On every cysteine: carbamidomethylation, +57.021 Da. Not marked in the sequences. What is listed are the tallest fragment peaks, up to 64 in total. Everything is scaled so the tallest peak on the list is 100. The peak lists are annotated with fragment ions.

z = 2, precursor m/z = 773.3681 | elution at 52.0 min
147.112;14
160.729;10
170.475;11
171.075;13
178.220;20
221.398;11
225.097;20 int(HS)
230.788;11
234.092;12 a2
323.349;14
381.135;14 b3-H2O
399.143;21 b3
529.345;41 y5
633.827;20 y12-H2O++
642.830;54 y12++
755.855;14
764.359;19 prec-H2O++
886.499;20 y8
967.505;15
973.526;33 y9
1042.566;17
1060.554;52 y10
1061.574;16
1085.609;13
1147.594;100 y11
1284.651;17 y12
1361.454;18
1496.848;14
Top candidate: CTHSSSIEDLALGR
Match probability: 0.90
PTMs: only the fixed ones
Elemental formula: C62H104N20O24S
Calculated monoisotopic mass: 1544.7253 Da
Error: -2.4 ppm
Intensity explained: 67%
Cleavages seen: 6 of 13
Neutral mass: 1544.722 Da
Order not shown by the fragments: C1-T2, I7-D9, L10-R14

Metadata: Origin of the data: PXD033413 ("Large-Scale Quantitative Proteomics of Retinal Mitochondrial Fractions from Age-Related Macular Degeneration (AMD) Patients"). The sample material stems from Homo sapiens. Sample conditions: material: retinal pigment epithelium, organelle-enriched fraction; clinical group: early AMD (Minnesota Grading System stage 2). Enzyme: trypsin. Acquisition instrument: Orbitrap Fusion Lumos.